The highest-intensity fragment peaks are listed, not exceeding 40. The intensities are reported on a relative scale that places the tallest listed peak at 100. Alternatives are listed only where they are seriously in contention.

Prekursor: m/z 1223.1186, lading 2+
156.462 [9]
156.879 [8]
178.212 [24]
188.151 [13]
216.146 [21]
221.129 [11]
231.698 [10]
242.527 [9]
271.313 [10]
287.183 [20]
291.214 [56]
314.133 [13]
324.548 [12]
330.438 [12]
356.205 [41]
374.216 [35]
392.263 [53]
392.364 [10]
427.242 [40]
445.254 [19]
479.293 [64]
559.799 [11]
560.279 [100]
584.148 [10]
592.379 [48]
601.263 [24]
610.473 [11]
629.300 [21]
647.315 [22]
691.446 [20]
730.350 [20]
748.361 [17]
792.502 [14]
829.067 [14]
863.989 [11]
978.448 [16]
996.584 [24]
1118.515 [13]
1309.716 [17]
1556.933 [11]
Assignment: (+144.10)-AASADSTTEGTPTDGFTVLSTK(+144.10)
Chance of being right: 99%
Alternative assignments: none close
Modifications: an iTRAQ 4-plex tag on the N-terminus and an iTRAQ 4-plex tag on K22 | Elemental formula: C98[13C]6H169N25[15N]2O40 | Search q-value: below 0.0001 | From protein: Core histone macro-H2A.1 (Macroh2a1, Q9QZQ8) | Precursor neutral mass: 2444.223 Da | Stretches of unproven order: T8-E9, G10-T11, P12-D14, G15-F16
Ion assignments: 188.15 [a1]; 216.15 [b1]; 287.18 [b2]; 291.21 [y1]; 314.13 [PTD internal]; 356.21 [b3-H2O]; 374.22 [b3]; 392.26 [y2]; 427.24 [b4-H2O]; 445.25 [b4]; 479.29 [y3]; 560.28 [b5]; 592.38 [y4]; 629.30 [b6-H2O]; 647.32 [b6]; 691.45 [y5]; 730.35 [b7-H2O]; 748.36 [b7]; 792.50 [y6]; 978.45 [b9]; 996.58 [y8]; 1118.52 [b11-H2O]; 1309.72 [y11]

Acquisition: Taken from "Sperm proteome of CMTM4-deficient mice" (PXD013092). The sample was obtained from Mus musculus. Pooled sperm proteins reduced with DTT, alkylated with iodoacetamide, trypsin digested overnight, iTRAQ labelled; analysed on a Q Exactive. Sample details: material: sperm; itraq mix: Cmtm4 knockout and wild type. The peptides come from proteins digested with trypsin. Mass spectrometer: Q Exactive.